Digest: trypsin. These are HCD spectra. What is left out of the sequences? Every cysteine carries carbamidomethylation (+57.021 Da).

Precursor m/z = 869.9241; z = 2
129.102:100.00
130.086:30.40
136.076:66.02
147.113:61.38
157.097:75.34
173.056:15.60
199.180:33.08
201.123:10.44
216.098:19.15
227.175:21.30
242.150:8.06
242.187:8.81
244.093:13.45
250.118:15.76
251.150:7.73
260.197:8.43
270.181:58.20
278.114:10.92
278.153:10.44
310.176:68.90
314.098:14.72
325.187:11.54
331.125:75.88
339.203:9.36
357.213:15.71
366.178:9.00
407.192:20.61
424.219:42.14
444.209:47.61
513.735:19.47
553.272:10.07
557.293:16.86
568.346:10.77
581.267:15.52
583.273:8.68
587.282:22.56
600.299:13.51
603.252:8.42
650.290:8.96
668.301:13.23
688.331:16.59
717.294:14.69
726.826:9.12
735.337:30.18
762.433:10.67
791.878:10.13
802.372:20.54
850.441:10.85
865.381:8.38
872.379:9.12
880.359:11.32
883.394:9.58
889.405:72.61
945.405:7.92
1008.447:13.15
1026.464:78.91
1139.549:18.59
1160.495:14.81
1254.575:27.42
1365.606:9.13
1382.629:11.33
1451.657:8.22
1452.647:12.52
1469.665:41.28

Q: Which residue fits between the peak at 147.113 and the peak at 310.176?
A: With a residue mass of 163.063, tyrosine (Y) matches the gap of 163.063.

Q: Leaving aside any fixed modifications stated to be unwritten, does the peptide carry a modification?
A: Yes, the peptide bears carbamylation on the N-terminus.

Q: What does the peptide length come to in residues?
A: It contains 14 residues.

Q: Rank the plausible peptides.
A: [Carbamyl]-LISQDIHSNTYNYK [very high]

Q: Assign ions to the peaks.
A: 147.113 = y_1, 310.176 = y_2, 424.219 = y_3, 587.282 = y_4, 688.331 = y_5, 802.372 = y_6, 889.405 = y_7, 1026.464 = y_8, 513.735 = y_8++, 1139.549 = y_9, 1254.575 = y_10, 1382.629 = y_11, 1469.665 = y_12, 735.337 = y_12++, 791.878 = y_13++, 157.097 = b_1, 270.181 = b_2, 357.213 = b_3, 600.299 = b_5, 850.441 = b_7, 130.086 = y_1-NH3, 407.192 = y_3-NH3, 872.379 = y_7-NH3, 1008.447 = y_8-H2O, 1365.606 = y_11-NH3, 1451.657 = y_12-H2O, 1452.647 = y_12-NH3, 726.826 = y_12-NH3++, 339.203 = b_3-H2O, 583.273 = b_5-NH3, 129.102 = a_1, 242.187 = a_2, 201.123 = internal IS, 216.098 = internal SQ, 244.093 = internal QD, 250.118 = internal YN-CO, 251.150 = internal IH, 278.114 = internal YN, 331.125 = internal SQD, 366.178 = internal DIH, 444.209 = internal ISQD, 136.076 = imm. Y